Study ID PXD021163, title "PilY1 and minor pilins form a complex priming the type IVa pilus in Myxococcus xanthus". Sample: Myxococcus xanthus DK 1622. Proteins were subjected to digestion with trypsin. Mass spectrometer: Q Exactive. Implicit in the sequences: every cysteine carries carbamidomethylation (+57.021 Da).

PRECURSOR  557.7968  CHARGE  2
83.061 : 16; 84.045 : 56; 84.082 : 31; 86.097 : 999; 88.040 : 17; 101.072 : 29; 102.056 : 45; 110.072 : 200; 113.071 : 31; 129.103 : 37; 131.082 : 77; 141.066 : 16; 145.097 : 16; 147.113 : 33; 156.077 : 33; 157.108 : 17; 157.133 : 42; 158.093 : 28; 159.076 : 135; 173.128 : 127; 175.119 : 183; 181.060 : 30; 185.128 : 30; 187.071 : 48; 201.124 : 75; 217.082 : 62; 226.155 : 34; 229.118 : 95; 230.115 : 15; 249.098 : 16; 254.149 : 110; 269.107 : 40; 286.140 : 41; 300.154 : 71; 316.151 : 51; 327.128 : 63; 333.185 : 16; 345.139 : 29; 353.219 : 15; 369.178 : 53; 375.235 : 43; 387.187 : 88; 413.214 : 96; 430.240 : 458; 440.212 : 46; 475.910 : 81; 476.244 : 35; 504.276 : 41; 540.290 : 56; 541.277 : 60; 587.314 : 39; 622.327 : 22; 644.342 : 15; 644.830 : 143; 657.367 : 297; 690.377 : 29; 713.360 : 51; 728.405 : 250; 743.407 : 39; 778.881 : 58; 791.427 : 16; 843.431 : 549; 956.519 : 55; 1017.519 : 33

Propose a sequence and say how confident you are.
ASIDAVQPGTR (prob. 0.99)

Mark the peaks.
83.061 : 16 [?]; 84.045 : 56 [imm. Q-NH3]; 84.082 : 31 [?]; 86.097 : 999 [imm. L/I]; 88.040 : 17 [imm. D]; 101.072 : 29 [imm. Q]; 102.056 : 45 [?]; 110.072 : 200 [?]; 113.071 : 31 [?]; 129.103 : 37 [?]; 131.082 : 77 [a2]; 141.066 : 16 [b2-H2O]; 145.097 : 16 [?]; 147.113 : 33 [?]; 156.077 : 33 [?]; 157.108 : 17 [y1-H2O]; 157.133 : 42 [?]; 158.093 : 28 [y1-NH3]; 159.076 : 135 [b2]; 173.128 : 127 [int(SI-CO)]; 175.119 : 183 [y1]; 181.060 : 30 [?]; 185.128 : 30 [?]; 187.071 : 48 [int(DA)]; 201.124 : 75 [int(SI)]; 217.082 : 62 [?]; 226.155 : 34 [?]; 229.118 : 95 [int(ID)]; 230.115 : 15 [?]; 249.098 : 16 [?]; 254.149 : 110 [b3-H2O]; 269.107 : 40 [?]; 286.140 : 41 [int(DAV)]; 300.154 : 71 [int(IDA)]; 316.151 : 51 [int(SID)]; 327.128 : 63 [?]; 333.185 : 16 [y3]; 345.139 : 29 [?]; 353.219 : 15 [?]; 369.178 : 53 [b4-H2O]; 375.235 : 43 [?]; 387.187 : 88 [b4]; 413.214 : 96 [y4-NH3]; 430.240 : 458 [y4]; 440.212 : 46 [b5-H2O]; 475.910 : 81 [?]; 476.244 : 35 [?]; 504.276 : 41 [?]; 540.290 : 56 [y5-H2O]; 541.277 : 60 [y5-NH3]; 587.314 : 39 [?]; 622.327 : 22 [?]; 644.342 : 15 [?]; 644.830 : 143 [?]; 657.367 : 297 [y6]; 690.377 : 29 [?]; 713.360 : 51 [?]; 728.405 : 250 [y7]; 743.407 : 39 [?]; 778.881 : 58 [?]; 791.427 : 16 [?]; 843.431 : 549 [y8]; 956.519 : 55 [y9]; 1017.519 : 33 [?]

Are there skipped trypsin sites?
No missed sites.